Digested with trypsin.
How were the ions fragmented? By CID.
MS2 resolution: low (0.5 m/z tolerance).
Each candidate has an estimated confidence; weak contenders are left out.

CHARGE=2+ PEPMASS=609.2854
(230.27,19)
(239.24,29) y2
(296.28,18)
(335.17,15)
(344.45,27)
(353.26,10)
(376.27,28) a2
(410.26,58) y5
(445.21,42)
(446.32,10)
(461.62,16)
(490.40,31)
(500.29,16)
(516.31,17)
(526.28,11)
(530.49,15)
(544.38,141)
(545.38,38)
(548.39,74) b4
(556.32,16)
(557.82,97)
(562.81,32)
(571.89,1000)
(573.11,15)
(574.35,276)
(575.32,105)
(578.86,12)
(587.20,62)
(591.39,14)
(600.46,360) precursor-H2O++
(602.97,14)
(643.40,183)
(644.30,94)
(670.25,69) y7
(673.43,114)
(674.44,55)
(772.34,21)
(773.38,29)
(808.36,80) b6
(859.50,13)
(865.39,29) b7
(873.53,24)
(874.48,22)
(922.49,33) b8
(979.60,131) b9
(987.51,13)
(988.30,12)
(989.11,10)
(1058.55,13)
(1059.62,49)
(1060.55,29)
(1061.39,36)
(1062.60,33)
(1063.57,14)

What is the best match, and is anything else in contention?
[+229.1629]-SSGSPYGGGYG (0.99)

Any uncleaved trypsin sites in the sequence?
The peptide contains none.

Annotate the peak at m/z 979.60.
What appears at m/z 979.60 is b9, namely the first 9 residues (SSGSPYGGG), charge 1+.

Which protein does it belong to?
Heterogeneous nuclear ribonucleoprotein A3 (Hnrnpa3, Q8BG05), residues 356 to 366; the same sequence is also encoded elsewhere (other genes: 1).